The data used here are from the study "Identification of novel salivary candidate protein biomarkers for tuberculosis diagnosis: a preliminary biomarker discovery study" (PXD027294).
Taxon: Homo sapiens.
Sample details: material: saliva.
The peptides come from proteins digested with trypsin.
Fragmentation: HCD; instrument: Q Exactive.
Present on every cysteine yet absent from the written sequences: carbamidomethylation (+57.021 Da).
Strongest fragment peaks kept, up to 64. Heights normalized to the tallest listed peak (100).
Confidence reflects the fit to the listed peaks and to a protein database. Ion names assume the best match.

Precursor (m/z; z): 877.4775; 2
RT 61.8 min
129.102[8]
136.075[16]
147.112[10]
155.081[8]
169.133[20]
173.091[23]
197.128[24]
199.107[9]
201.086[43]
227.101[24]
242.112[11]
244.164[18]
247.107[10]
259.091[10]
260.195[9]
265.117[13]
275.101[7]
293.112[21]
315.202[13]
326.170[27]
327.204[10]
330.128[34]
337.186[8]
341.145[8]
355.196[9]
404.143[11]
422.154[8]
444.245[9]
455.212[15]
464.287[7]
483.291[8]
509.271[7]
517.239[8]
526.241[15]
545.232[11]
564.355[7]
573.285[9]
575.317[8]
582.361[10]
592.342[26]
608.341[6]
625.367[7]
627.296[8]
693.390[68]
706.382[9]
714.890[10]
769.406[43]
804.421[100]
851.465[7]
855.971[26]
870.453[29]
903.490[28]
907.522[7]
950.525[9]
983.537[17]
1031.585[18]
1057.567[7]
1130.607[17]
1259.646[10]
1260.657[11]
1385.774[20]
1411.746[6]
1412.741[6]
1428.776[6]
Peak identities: {"129.102": "y1-18", "147.112": "y1", "169.133": "a2", "197.128": "b2", "242.112": "PGS internal", "260.195": "y2", "326.170": "b3", "341.145": "PDQ internal", "355.196": "PGSI internal", "464.287": "y4", "545.232": "PDQGF internal", "575.317": "y5-17", "592.342": "y5", "625.367": "PGSIK[+43.0058]V internal", "706.382": "y13-17^2", "714.890": "y13^2", "804.421": "y7", "851.465": "b8", "903.490": "y8", "950.525": "b9", "1057.567": "y9-17", "1411.746": "y13-17", "1412.741": "y13-17 13C", "1428.776": "y13"}
Candidates, best first:
1. VPEPGSIK[+43.0058]VPDQGFIK	0.55